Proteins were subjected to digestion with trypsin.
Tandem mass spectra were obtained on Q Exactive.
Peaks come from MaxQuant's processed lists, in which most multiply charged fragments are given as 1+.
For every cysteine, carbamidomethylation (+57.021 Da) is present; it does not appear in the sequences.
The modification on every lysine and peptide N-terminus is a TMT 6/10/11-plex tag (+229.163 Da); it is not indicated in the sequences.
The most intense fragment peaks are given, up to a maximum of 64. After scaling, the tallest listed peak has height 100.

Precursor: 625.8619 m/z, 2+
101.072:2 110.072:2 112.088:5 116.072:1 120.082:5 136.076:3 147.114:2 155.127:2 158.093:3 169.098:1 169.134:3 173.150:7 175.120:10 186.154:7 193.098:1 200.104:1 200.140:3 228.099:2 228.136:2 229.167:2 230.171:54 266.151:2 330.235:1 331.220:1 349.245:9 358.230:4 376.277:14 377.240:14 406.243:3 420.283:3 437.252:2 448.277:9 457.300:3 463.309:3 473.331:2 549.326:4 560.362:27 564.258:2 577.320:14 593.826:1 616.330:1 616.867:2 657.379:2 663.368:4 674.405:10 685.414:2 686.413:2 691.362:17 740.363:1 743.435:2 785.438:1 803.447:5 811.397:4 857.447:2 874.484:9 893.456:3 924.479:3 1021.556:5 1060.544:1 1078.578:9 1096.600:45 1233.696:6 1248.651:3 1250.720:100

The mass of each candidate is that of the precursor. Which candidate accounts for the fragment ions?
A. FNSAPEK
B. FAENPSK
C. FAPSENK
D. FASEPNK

B. Ion matches (b and y): 3 for A, 10 for B, 5 for C and 5 for D.

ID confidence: 99%
Peak assignments: 120.08 [F immonium], 230.17 [intact tag], 349.25 [a1], 376.28 [y1], 377.24 [b1], 420.28 [a2], 448.28 [b2], 463.31 [y2], 549.33 [a3], 560.36 [y3], 577.32 [b3], 657.38 [y4-NH3], 663.37 [a4], 674.41 [y4], 691.36 [b4], 785.44 [y5-H2O], 803.45 [y5], 874.48 [y6], 1250.72 [parent]